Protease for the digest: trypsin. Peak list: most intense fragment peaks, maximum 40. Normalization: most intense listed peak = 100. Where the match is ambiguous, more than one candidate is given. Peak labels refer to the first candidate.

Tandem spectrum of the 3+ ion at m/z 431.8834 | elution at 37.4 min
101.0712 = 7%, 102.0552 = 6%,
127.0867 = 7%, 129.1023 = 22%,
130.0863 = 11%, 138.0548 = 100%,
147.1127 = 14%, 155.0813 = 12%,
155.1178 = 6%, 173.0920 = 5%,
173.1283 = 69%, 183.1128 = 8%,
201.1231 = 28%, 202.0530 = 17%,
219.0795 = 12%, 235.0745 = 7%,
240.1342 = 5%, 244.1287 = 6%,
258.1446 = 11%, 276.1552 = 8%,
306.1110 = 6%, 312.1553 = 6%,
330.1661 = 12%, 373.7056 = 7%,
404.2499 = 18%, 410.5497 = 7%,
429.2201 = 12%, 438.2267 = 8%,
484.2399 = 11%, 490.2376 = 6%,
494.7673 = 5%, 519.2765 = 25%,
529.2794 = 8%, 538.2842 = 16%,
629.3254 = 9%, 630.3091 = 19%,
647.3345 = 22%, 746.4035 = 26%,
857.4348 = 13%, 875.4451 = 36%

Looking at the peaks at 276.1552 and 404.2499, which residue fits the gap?
The gap equals 128.0947 and corresponds to lysine (K), which has a residue mass of 128.0950.

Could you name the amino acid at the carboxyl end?
Lysine, K.

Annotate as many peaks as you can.
immonium Q 101.0712; immonium E 102.0552; y1-H2O 129.1023; y1-NH3 130.0863; y1 147.1127; b2-CH4SO 155.0813; internal-SL-CO 173.1283; internal-SL-H2O 183.1128; internal-SL 201.1231; b2 219.0795; internal-M[Oxidation]S 235.0745; internal-DK 244.1287; y2-H2O 258.1446; y2 276.1552; b3 306.1110; internal-SLE-H2O 312.1553; internal-SLE 330.1661; y6 2+ 373.7056; y3 404.2499; p-CH4SO 3+ 410.5497; y7-H2O 2+ 429.2201; y7 2+ 438.2267; b5-CH4SO 484.2399; y8 2+ 494.7673; y4 519.2765; y9-H2O 2+ 529.2794; y9 2+ 538.2842; y5-H2O 629.3254; y5-NH3 630.3091; y5 647.3345; y6 746.4035; y7-H2O 857.4348; y7 875.4451

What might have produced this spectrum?
AM[Oxidation]SLEVQDKEK (99%)

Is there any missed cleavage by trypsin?
1, namely after K9.